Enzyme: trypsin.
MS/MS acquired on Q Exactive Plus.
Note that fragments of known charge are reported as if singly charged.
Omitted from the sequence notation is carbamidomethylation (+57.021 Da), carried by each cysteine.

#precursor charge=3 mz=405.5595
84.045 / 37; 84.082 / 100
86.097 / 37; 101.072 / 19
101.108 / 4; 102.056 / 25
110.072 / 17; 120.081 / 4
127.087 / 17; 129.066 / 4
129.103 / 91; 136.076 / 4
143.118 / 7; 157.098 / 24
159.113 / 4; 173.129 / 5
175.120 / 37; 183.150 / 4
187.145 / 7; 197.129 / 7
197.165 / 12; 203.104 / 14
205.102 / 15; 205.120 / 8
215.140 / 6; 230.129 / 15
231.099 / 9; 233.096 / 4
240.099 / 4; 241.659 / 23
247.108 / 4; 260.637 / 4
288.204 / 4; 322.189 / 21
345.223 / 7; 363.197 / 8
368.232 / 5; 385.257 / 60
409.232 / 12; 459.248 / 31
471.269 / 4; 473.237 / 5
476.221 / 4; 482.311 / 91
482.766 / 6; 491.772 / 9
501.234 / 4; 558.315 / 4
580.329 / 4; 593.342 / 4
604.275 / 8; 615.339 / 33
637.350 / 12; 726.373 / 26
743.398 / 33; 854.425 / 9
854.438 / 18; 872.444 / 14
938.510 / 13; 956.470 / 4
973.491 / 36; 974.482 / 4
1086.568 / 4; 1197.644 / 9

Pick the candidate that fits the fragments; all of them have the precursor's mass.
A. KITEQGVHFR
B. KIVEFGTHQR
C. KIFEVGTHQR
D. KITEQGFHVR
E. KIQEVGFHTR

A: KITEQGVHFR. b and y ions matched: 10 for A, 3 for B, 3 for C, 7 for D and 3 for E.

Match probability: 0.99
Matched peaks: 175.120 [y1+], 322.189 [y2+], 459.248 [y3+], 230.129 [y3++], 558.315 [y4+], 615.339 [y5+], 743.398 [y6+], 872.444 [y7+], 973.491 [y8+], 1086.568 [y9+], 726.373 [y6-NH3+], 854.425 [y7-H2O+], 956.470 [y8-NH3+], 101.108 [a1+], 84.045 [imm(E-H2O)], 84.082 [imm(K-NH3)], 86.097 [imm(L/I)], 101.072 [imm(Q)], 102.056 [imm(E)], 110.072 [imm(H)], 120.081 [imm(F)]